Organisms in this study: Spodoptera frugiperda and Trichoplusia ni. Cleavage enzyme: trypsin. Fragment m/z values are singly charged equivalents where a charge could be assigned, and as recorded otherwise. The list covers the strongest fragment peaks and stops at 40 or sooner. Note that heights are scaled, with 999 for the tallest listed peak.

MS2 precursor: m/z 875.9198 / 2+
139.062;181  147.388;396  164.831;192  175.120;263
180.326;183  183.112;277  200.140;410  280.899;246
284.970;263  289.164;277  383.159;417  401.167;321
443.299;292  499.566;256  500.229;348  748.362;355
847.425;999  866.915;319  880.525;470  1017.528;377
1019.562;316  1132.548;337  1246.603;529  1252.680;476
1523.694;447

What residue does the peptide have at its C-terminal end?
Arginine, i.e. R.

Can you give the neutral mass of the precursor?
Result 1749.825 Da; calc: (m/z − 1.00728) × 2.

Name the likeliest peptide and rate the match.
QVNYNDGIVTQTENR (prob. 0.99)

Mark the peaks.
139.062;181[?]  147.388;396[?]  164.831;192[?]  175.120;263[y1]
180.326;183[?]  183.112;277[?]  200.140;410[a2]  280.899;246[?]
284.970;263[?]  289.164;277[y2]  383.159;417[?]  401.167;321[?]
443.299;292[?]  499.566;256[?]  500.229;348[?]  748.362;355[y6]
847.425;999[y7]  866.915;319[precursor-H2O 2+]  880.525;470[?]  1017.528;377[y9]
1019.562;316[?]  1132.548;337[y10]  1246.603;529[y11]  1252.680;476[?]
1523.694;447[y13]